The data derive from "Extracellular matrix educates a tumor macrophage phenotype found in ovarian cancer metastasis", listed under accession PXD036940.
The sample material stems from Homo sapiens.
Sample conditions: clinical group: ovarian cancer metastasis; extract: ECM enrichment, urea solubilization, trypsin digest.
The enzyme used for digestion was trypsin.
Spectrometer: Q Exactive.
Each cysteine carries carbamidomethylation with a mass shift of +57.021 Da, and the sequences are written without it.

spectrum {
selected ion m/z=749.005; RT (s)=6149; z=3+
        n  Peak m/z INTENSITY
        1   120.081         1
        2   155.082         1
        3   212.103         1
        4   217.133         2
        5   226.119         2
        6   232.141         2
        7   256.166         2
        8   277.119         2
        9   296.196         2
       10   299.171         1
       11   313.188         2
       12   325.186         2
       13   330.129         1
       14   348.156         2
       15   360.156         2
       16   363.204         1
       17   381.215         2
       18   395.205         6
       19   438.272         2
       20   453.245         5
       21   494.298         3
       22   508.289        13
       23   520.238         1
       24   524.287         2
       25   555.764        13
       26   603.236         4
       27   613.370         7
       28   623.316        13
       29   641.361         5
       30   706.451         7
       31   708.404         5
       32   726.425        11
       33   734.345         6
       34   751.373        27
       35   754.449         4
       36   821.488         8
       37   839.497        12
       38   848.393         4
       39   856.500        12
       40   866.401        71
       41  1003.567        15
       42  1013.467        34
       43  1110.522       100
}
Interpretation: ATAFELDTDGNPFDQDIYGR (confidence 0.90)
Modifications: none
Matched intensity: 72%
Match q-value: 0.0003
Stretches of unproven order: A1-E5, L6-N11, G19-R20
Peak assignments:
  1110.522 y9
  866.401 y7
  1013.467 y8
  751.373 y6
  555.764 y9++
  508.289 y4
  623.316 y5
  395.205 y3
  734.345 y6-NH3
  848.393 y7-H2O
  360.156 int. PFD
  226.119 b3-H2O
  277.119 int. FE
  232.141 y2
  348.156 int. AFE
  155.082 b2-H2O
  212.103 int. NP
  120.081 Imm-F
  520.238 b5